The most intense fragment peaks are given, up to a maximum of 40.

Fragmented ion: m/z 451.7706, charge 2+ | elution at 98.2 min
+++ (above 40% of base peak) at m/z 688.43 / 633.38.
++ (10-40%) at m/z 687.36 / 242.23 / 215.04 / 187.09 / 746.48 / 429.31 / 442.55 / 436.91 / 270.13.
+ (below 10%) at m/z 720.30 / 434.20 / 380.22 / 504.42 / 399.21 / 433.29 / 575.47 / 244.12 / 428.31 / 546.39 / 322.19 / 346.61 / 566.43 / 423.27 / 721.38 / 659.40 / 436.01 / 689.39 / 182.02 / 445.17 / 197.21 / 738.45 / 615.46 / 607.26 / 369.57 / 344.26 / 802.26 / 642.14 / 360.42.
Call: (cam)-VIEFLPK
Certainty: 80%
Other possibilities: -
Observed mass: 901.527 Da
Fragment annotation:
242.23: a2
244.12: y2
270.13: b2
399.21: b3
442.55: precursor-H2O(2+)
504.42: y4
546.39: b4
615.46: y5-H2O
633.38: y5
659.40: b5
738.45: b6-H2O
746.48: y6

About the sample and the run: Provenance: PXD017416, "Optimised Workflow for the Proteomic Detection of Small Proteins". Material from Bacillus subtilis subsp. subtilis str. 168 was analysed. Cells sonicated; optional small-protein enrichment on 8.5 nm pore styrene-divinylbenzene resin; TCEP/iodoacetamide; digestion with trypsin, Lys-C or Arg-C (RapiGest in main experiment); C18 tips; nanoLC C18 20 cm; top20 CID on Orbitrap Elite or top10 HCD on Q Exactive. The sample: strain: 168 trp+; material: cells; extract: trypsin digest; method: LTQ Orbitrap Elite, CID. The digestion used trypsin. Fragmented by CID. Fragment m/z values are accurate only to about 0.5.